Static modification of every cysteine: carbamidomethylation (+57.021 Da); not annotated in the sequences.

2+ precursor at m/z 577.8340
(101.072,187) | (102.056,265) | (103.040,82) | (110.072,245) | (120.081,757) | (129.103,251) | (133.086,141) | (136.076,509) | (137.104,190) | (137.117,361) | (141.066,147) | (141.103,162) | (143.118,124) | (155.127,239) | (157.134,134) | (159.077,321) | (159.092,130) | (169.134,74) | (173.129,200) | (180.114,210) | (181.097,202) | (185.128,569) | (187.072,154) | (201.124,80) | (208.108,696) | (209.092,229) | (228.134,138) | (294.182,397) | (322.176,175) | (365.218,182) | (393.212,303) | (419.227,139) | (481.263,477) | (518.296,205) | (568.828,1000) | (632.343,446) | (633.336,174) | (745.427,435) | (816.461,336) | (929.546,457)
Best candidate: QPLALNVAYR(+10.01)
Probability correct: 0.99
Mods: a heavy SILAC label on R10
Backbone bonds with an ion: 7 of 9
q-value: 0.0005
Precursor neutral mass: 1153.653 Da
Peak labels: 185.128 is y1; 419.227 is y3; 518.296 is y4; 632.343 is y5; 745.427 is y6; 816.461 is y7; 929.546 is y8; 208.108 is b2-H2O; 209.092 is b2-NH3; 322.176 is b3-NH3; 393.212 is b4-NH3; 101.072 is a1; 568.828 is prec-H2O²⁺; 228.134 is internal LN; 136.076 is Y immonium

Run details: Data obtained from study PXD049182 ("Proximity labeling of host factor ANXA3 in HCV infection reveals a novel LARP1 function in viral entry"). Recorded for this sample: organism: Homo sapiens; hepatitis C virus; strain: Huh7.5; material: cell lysate streptavidin pull-down; extract: biotinylated proteins, streptavidin enrichment, in-gel trypsin digest. Protein digestion was performed with trypsin. Which instrument and fragmentation? Q Exactive and HCD.